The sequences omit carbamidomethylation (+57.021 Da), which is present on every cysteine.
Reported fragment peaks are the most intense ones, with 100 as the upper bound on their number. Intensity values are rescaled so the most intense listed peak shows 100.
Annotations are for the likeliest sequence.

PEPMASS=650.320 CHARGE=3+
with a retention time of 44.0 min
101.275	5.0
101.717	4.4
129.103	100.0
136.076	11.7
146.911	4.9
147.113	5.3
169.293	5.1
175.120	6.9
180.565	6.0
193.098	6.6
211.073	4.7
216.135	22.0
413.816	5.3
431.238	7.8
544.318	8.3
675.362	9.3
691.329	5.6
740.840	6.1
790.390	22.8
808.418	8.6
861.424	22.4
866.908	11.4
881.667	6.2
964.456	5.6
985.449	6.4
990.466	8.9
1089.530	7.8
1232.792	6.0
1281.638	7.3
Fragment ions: 790.390 -> y6, 861.424 -> y7, 216.135 -> b2, 866.908 -> y14^2+, 675.362 -> y5, 990.466 -> y8, 544.318 -> y4, 1089.530 -> y9, 431.238 -> y3, 175.120 -> y1
Top hit: SKEEQEKVEADMIQQR as its M+1 isotope (85%)
Formula: C79H134N24O31S | Calculated mass: 1946.9368 Da | Explained intensity: 38% | Source protein: Small ribosomal subunit protein uS5m (MRPS5, P82675) | Location: 161-176 | Taxon: Homo sapiens | Precursor neutral mass: 1947.938 Da (M+1 peak) | Order not shown by the fragments: S1-K2, E3-K7

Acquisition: This sample is of Homo sapiens origin. Recorded for this sample: strain: HMEC; material: cell line. Proteolytic enzyme: trypsin. MS2 fragmentation method: HCD.